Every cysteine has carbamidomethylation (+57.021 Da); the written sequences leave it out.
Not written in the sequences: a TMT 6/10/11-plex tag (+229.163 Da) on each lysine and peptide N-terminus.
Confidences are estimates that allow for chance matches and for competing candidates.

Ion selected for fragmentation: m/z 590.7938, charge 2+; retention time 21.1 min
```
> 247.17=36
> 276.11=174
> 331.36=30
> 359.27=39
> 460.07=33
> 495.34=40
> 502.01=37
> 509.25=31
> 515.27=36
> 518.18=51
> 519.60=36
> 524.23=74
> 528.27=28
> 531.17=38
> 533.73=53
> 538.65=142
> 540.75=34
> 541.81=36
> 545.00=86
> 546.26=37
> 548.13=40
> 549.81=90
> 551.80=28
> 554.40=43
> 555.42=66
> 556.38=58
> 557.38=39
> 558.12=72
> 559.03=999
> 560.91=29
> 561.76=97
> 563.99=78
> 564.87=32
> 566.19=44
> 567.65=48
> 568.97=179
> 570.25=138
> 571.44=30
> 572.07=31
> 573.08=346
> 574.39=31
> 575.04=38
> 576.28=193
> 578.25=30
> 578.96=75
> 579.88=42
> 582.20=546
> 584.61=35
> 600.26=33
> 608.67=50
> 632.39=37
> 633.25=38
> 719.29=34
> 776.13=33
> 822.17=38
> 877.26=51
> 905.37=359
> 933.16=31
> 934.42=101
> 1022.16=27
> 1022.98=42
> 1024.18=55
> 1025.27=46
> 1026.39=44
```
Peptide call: ESWSGETR
Match probability: 90%
Modifications: only the fixed ones
Theoretical neutral mass: 1179.5723 Da
Intensity explained: 23%
Cleavages seen: 4 of 7
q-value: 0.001
Stretches of unproven order: S2-W3, G5-E6, T7-R8
Peaks accounted for: 276.11 -> y2 +TR | 359.27 -> b1 +E | 632.39 -> b3 +SW | 719.29 -> b4 +S | 905.37 -> b6 +GE | 531.17 -> y5-H2O | 331.36 -> a1 | 582.20 -> p-H2O^2

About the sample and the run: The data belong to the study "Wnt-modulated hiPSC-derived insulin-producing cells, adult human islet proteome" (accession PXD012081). This sample is of Homo sapiens origin. Sample conditions: run type: fraction series; material: hiPSC-derived pancreatic endocrine cells and adult pancreatic islets (mixed in TMT pool); extract: basic pH reversed-phase peptide fraction. For digestion, trypsin was used. Fragmentation: CID; instrument: Orbitrap Fusion. Expect fragment mass errors of up to 0.5 m/z.